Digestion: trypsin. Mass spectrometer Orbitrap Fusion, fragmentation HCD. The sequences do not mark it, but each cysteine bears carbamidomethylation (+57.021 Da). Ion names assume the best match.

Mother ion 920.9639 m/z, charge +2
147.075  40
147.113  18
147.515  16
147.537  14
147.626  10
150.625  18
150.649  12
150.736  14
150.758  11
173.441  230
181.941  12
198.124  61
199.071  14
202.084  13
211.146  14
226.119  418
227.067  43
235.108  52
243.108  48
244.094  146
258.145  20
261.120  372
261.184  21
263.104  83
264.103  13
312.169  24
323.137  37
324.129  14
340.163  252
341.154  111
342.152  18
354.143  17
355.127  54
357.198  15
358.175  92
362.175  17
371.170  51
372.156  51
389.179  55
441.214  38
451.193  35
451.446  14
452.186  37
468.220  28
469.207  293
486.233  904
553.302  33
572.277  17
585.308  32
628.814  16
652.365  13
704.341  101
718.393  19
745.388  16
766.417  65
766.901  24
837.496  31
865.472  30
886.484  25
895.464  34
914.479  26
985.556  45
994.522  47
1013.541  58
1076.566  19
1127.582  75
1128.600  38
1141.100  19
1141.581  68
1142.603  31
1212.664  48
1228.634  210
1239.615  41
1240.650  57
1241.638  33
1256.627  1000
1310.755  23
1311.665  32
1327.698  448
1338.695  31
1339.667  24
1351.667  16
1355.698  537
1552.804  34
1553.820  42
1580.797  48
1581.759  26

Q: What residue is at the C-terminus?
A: Q = glutamine.

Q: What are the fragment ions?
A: 147.075 (y1 +Q), 261.120 (y2 +N), 389.179 (y3 +Q), 486.233 (y4 +P), 585.308 (y5 +V), 263.104 (b2 +DF), 362.175 (b3 +V), 704.341 (b6 +EGR), 914.479 (b8 +PL), 1013.541 (b9 +V), 1127.582 (b10 +N), 1256.627 (b11 +E), 628.814 (b11 2+), 1355.698 (b12 +V), 1580.797 (b14 +PQ), 243.108 (y2-H2O), 244.094 (y2-NH3), 371.170 (y3-H2O), 372.156 (y3-NH3), 468.220 (y4-H2O), 469.207 (y4-NH3), 1239.615 (b11-NH3), 1338.695 (b12-NH3), 235.108 (a2), 886.484 (a8), 1228.634 (a11), 1327.698 (a12), 198.124 (PQ-CO internal), 211.146 (PL internal), 226.119 (PQ internal), 340.163 (PQN internal), 553.302 (PLVNE internal), 652.365 (PLVNEV internal)

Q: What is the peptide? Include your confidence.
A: {"DFVEGRPLVNEVPQNQ": 0.98}

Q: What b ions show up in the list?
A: b2, b3, b6, b8, b9, b10, b11, b12 and b14.

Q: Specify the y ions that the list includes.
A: y1, y2, y3, y4 and y5.